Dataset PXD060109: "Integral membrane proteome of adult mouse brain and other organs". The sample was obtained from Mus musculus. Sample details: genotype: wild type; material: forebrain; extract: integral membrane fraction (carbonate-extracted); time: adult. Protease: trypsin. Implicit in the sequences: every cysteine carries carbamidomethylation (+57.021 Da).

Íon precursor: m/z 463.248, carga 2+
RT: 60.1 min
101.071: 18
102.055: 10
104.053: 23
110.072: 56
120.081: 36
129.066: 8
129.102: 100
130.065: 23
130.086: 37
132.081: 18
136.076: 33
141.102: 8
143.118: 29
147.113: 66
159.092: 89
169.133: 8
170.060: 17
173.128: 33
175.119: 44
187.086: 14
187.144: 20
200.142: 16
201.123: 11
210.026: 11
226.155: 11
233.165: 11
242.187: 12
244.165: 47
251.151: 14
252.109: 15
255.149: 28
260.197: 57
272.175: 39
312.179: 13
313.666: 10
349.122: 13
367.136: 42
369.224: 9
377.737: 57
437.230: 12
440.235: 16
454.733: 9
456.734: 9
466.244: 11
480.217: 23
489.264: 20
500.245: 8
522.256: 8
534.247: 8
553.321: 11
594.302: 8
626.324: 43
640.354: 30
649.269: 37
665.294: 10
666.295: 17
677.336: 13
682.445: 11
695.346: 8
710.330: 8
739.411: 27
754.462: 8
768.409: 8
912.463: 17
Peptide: WLHNDLK
How sure: 98%
Intensity explained: 47%
Cleavages seen: 5 of 6
Protein: NADH-ubiquinone oxidoreductase 75 kDa subunit, mitochondrial (Ndufs1, Q91VD9)
Observed mass: 924.481 Da
Residues the ladder does not order: N4-D5
Matched peaks: Imm-H = 110.07, y1-18 = 129.10, y1-17 = 130.09, y1 = 147.11, Imm-W = 159.09, y2-18 = 242.19, y2 = 260.20, a2 = 272.18, y5(2+) = 313.67, int. HND = 367.14, b3 = 437.23, p-17(2+) = 454.73, int. LHND = 480.22, y4 = 489.26, b4-17 = 534.25, y5 = 626.32, b5-17 = 649.27, b5 = 666.30, y6 = 739.41